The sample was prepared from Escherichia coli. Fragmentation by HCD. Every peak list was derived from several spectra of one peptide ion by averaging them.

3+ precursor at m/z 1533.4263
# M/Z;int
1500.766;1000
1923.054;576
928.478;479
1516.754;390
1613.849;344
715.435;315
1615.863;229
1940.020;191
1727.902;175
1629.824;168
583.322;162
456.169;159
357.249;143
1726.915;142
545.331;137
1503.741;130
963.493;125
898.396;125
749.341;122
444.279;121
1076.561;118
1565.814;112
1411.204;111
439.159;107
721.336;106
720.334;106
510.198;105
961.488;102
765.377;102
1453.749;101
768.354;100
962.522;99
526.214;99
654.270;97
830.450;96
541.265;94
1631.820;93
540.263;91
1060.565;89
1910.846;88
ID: YW[Oxidation]GAPIPM[Oxidation]VTLEDGTVM[Oxidation]PTPDDQLPVILPEDVVMDGITSPIK
Assignment confidence: high, 85%
Competing matches: something unlisted, very low, 15%
Modified residues: oxidation on W2, oxidation on M8 and oxidation on M17
Calculated mass: 4597.2570 Da
Backbone bonds with an ion: 11 of 41
Protein match: Leucine--tRNA ligase (leuS, P07813)
Species: Escherichia coli
Residues whose order the peaks leave open: Y1-L24, P25-V26, P29-V32, G36-I37, P40-K42
Annotated peaks:
mz,ion
357.249,y3
444.279,y4
456.169,int. PDDQ
526.214,int. PTPDD
540.263,int. PEDVV
545.331,y5
654.270,int. PTPDDQ
715.435,y7
830.450,y8
961.488,y9
1060.565,y10
1500.766,y14
1613.849,y15
1726.915,y16
1727.902,y16 isotope
1923.054,y18